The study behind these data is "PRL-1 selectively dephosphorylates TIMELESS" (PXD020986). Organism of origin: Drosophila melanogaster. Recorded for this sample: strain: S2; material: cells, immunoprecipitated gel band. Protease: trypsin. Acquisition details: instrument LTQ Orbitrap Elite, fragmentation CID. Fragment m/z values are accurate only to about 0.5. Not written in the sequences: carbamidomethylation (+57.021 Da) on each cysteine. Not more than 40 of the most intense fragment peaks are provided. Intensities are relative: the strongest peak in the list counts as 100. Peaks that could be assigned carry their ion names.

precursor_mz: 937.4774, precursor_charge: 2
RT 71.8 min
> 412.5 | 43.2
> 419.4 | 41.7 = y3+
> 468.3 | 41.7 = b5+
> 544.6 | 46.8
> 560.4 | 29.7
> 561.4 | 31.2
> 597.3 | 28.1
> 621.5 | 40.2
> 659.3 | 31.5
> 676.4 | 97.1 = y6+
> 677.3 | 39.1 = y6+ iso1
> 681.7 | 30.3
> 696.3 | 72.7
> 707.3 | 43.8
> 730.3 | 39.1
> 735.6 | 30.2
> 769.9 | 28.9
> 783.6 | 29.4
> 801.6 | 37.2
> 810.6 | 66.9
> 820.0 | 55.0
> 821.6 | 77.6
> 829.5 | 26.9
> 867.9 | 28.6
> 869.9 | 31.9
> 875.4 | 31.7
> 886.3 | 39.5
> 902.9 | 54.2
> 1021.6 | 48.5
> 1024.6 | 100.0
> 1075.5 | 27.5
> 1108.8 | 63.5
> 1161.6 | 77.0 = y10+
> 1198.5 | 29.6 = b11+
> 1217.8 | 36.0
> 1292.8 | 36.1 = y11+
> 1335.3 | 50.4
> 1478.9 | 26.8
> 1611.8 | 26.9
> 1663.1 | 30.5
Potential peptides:
#1 ALVIANMNIEEAADMLR [0.90]
Modifications: none
Monoisotopic mass: 1872.9438 Da
Error: -1.9 ppm
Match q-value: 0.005
From protein: Protein Gawky (gw, Q8SY33)
Species: Drosophila melanogaster
Order not fixed by the main ion series: A1-A5, N8-E11, A12-D14, M15-R17